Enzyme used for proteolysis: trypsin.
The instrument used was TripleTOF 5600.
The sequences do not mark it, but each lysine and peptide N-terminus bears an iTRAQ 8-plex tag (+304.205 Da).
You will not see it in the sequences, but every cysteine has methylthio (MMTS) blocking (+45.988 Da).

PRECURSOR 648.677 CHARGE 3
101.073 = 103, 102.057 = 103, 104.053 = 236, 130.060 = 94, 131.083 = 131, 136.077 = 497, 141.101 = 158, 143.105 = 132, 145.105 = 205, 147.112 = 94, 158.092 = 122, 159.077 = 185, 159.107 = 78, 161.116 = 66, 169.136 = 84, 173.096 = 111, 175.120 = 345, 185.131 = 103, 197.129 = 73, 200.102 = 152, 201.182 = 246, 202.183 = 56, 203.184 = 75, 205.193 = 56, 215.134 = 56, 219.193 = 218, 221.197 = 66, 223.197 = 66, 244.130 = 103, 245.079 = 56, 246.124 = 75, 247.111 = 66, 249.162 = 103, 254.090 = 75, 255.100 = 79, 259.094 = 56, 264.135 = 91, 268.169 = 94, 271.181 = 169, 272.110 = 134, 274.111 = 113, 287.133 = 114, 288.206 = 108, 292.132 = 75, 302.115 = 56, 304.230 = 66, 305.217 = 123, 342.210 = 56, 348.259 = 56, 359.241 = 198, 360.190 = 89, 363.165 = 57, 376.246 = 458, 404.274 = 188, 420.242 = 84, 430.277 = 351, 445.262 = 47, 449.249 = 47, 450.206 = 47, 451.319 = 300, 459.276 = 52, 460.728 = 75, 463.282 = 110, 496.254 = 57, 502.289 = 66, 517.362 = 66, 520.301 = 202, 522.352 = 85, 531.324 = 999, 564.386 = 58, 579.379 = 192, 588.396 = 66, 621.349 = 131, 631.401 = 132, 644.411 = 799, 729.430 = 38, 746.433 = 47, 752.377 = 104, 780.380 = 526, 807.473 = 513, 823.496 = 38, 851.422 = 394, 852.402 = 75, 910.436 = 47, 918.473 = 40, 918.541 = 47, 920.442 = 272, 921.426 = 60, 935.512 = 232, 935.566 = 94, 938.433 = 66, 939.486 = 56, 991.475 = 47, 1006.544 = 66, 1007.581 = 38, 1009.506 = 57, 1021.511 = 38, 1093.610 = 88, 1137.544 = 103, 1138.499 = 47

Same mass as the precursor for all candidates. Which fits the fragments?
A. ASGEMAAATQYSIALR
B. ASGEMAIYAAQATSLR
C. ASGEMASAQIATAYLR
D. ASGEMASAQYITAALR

Choice D (ASGEMASAQYITAALR).

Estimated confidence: 0.99
Annotated peaks:
104.053	M immonium
131.083	AS-CO internal
136.077	Y immonium
158.092	y1-NH3
159.077	AS internal
175.120	y1
200.102	AQ internal
244.130	TAA internal
264.135	QY-CO internal
271.181	y2-NH3
287.133	SAQ internal
288.206	y2
292.132	QY internal
342.210	y3-NH3
348.259	a1
359.241	y3
363.165	AQY internal
376.246	b1
430.277	y4
463.282	b2
502.289	b3-H2O
520.301	b3
531.324	y5
644.411	y6
780.380	b5
807.473	y7
851.422	b6
920.442	b7-H2O
935.512	y8
991.475	b8-H2O
1009.506	b8
1093.610	y10
1137.544	b9